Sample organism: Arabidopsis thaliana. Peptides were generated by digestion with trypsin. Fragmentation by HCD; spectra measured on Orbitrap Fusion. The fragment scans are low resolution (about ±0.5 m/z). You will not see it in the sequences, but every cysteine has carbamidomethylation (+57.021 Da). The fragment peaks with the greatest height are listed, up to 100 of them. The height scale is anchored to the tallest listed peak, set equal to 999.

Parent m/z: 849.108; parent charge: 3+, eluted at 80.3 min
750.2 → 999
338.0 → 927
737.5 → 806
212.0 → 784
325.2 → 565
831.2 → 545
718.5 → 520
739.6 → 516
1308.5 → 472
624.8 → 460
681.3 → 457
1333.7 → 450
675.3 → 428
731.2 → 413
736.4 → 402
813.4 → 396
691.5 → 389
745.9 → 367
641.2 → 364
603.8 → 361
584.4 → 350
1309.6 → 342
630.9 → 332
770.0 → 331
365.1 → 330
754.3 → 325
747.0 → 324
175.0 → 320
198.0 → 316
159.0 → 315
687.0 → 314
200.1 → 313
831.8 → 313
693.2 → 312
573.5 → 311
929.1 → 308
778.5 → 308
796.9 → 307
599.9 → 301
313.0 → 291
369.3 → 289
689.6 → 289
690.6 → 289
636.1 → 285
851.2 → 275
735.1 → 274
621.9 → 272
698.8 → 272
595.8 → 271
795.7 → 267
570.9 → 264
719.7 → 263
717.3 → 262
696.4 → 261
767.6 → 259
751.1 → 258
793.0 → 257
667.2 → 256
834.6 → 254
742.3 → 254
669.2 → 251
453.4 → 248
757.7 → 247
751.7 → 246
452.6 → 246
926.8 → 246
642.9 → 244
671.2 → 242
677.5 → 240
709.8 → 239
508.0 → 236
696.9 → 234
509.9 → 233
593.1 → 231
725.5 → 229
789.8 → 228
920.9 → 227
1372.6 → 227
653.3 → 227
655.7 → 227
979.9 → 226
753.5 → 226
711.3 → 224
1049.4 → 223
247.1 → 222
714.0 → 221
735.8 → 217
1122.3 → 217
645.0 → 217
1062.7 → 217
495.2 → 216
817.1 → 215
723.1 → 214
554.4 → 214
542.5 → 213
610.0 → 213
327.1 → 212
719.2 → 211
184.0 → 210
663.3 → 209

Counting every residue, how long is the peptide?
Residues: 23.

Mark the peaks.
159.0 → immonium W
175.0 → y1
327.1 → y5^2
338.0 → y2
365.1 → b4
636.1 → y5-NH3
653.3 → y5
667.2 → y12^2
675.3 → b7-H2O
693.2 → b7
750.2 → y6
751.1 → y6 M+1
813.4 → b15^2
926.8 → y16^2
1049.4 → b10
1122.3 → y10
1333.7 → y12

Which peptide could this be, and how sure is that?
PAPVQVTWIGYPNTTGLPTVDYR
Chance of being right: 99%

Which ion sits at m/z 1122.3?
Ion: y10. m/z: 1122.3. Corresponds to the last 10 residues (TTGLPTVDYR), charge 1+.

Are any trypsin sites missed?
Zero missed sites.

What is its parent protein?
Probable UDP-N-acetylglucosamine--peptide N-acetylglucosaminyltransferase SPINDLY (SPY, Q96301), residues 584 to 606 (not unique: other genes encoding it, 3).

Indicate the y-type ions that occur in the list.
y1, y2, y5, y6, y10, y12 and y16.